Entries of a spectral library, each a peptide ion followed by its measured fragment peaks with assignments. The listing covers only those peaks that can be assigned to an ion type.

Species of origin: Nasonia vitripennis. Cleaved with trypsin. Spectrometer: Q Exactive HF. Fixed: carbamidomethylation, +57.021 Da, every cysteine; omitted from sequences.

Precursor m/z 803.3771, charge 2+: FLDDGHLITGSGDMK
120.081 68 immonium F
129.102 77 y1-H2O
130.086 31 y1-NH3
147.113 67 y1
233.164 72 a2
261.159 27 b2
278.153 100 y2
615.791 24 y12²⁺
657.297 31 a6
673.302 31 y13²⁺
685.293 54 b6
695.300 84 y7
729.849 19 y14²⁺
770.381 26 a7
798.376 59 b7
808.385 69 y8
911.462 39 b8
921.469 61 y9
994.500 16 b9-H2O
1115.555 18 y11
1328.606 47 b13
1345.604 33 y13
Match confidence: strong

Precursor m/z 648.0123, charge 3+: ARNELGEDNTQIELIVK
143.118 16 internal LG-CO
147.113 48 y1
171.112 9 internal LG
185.165 15 internal IV-CO
187.071 21 internal GE
213.159 9 internal IV
215.138 14 internal EL-CO
216.098 9 internal NT
230.113 10 internal TQ
243.133 27 internal EL
246.181 50 y2
356.218 27 internal IEL
359.265 22 y3
412.766 11 y7-H2O²⁺
471.230 49 b4
472.351 28 y4
541.747 19 b10-H2O²⁺
542.241 14 b10-NH3²⁺
550.751 37 b10²⁺
556.320 10 a5
584.316 66 b5
601.391 58 y5
605.774 10 b11-H2O²⁺
606.269 16 b11-NH3²⁺
641.337 40 b6
714.475 100 y6
726.839 9 b13-H2O²⁺
742.386 12 a7
770.378 58 b7
842.537 40 y7
885.405 70 b8
943.584 18 y8
999.448 52 b9
1082.482 9 b10-H2O
1100.494 13 b10
1228.552 11 b11
Match confidence: very strong

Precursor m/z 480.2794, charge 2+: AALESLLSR
84.045 7 immonium E-H2O
86.097 100 immonium L/I
102.055 6 immonium E
115.087 20 a2
143.081 21 b2
157.133 7 internal AL-CO
158.092 2 y1-NH3
175.119 18 y1
185.127 5 internal AL
201.124 3 internal SL
215.139 13 internal LE-CO
243.133 17 internal LE
256.165 12 b3
262.151 8 y2
375.234 12 y3
400.237 4 y7-H2O²⁺
409.245 2 y7²⁺
488.318 8 y4
557.338 2 y5-H2O
575.349 53 y5
686.383 5 y6-H2O
704.392 37 y6
817.477 14 y7
Match confidence: very strong

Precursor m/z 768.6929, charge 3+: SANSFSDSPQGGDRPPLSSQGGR
159.077 10 b2
174.088 4 internal NS-CO
175.120 3 y1
184.072 2 internal NS-H2O
186.088 2 internal AN
202.082 8 internal NS
207.113 3 internal SF-CO
235.108 3 internal SF
255.110 1 b3-H2O
273.118 7 b3
331.141 3 internal NSF-H2O
342.141 9 b4-H2O
349.150 3 internal NSF
360.152 9 b4
479.226 1 a5
489.210 6 b5-H2O
507.224 3 b5
527.791 9 y10²⁺
613.819 3 y12²⁺
642.326 7 y13²⁺
706.359 5 y14²⁺
746.373 4 y15-NH3²⁺
754.882 51 y15²⁺
789.393 2 y16-H2O²⁺
789.894 3 y16-H2O²⁺ iso1
798.397 58 y16²⁺
855.911 36 y17²⁺
890.428 4 y18-H2O²⁺
890.919 7 y18-NH3²⁺
898.474 8 y9
899.427 100 y18²⁺
963.964 3 y19-H2O²⁺
972.962 46 y19²⁺
1007.478 4 y20-H2O²⁺
1016.476 36 y20²⁺
1054.578 2 y10
1064.505 2 y21-H2O²⁺
1064.996 4 y21-NH3²⁺
1073.503 13 y21²⁺
1266.613 2 y13-NH3
Match confidence: very strong